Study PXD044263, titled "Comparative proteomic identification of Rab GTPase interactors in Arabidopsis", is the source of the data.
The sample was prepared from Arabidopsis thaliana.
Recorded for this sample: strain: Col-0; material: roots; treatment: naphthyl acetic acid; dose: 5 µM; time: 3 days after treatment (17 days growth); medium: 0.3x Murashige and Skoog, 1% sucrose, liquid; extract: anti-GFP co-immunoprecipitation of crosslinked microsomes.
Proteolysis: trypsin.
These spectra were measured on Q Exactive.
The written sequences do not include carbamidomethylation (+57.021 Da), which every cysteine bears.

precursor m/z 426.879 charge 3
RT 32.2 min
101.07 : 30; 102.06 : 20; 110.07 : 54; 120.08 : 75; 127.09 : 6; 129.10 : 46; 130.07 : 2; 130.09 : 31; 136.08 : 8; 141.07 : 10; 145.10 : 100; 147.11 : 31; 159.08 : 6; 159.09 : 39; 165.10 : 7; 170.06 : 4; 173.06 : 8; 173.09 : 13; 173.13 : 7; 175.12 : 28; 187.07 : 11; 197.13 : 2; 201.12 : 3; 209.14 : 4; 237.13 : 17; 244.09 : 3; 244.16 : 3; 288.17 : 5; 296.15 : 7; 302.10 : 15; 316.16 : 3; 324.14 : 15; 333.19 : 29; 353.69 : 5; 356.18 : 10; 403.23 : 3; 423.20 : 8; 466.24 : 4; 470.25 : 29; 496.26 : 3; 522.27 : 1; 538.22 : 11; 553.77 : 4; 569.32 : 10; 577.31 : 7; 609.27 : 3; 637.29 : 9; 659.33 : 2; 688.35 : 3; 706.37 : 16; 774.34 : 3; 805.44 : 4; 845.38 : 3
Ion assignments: y(1) +K = 147.11, y(2) +W = 333.19, y(3) +H = 470.25, y(4) +V = 569.32, y(5) +H = 706.37, y(5)(2+) = 353.69, y(6) +V = 805.44, y(6)(2+) = 403.23, y(8)(2+) +GE = 496.26, y(9)(2+) +D = 553.77, b(2) +TA = 173.09, y(1)-H2O = 129.10, y(1)-NH3 = 130.09, y(2)-NH3 = 316.16, a(2) = 145.10, AD-CO internal = 159.08, DG internal = 173.06, AD internal = 187.07, VH-CO internal = 209.14, VH internal = 237.13, ADG internal = 244.09, HW-CO internal = 296.15, DGE internal = 302.10, HW internal = 324.14, imm. E = 102.06, imm. H = 110.07, imm. W = 159.09
Top hit: TADGEVHVHWK (0.99)
Elemental formula: C57H83N17O17; Explained intensity: 67%; Bonds covered: 8 of 10; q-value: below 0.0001; Precursor neutral mass: 1277.615 Da; Order taken from the database: T1-A2, G4-E5